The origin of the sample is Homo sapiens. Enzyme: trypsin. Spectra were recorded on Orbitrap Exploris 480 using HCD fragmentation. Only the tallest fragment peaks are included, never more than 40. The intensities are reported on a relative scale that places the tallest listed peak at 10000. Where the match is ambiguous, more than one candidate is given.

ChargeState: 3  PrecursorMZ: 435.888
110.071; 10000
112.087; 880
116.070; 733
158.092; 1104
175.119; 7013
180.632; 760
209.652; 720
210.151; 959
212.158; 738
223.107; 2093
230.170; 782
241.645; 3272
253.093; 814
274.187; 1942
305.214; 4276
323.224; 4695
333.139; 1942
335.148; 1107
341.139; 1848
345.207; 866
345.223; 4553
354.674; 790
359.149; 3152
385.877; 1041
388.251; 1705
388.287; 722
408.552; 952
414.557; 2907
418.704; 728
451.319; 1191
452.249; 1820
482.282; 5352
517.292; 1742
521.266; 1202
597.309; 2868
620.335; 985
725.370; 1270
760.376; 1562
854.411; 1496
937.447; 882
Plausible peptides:
- (tmtpro)-M(ox)EQDHAVR (0.99)
PTMs: a TMTpro tag on the N-terminus and oxidation on M1
Formula: C47[13C]7H89N15[15N]2O18S
Calculated monoisotopic mass: 1304.6468 Da
Matched intensity: 65%
Source protein: Serine/threonine-protein kinase 10 (STK10, O94804)
Location: 627-634
Taxon: Homo sapiens
Peak labels:
- Imm-H, 110.071
- Imm-R-NH3, 112.087
- y1-NH3, 158.092
- y1, 175.119
- y4++, 241.645
- internal DH, 253.093
- y2, 274.187
- tag ion, 305.214
- y3, 345.223
- y6-NH3++, 354.674
- precursor-CH4SO+++, 414.557
- y7-H2O++, 418.704
- b1, 452.249
- y4, 482.282
- b2-CH4SO, 517.292
- y5, 597.309
- y6, 725.370
- b4-CH4SO, 760.376
- y7, 854.411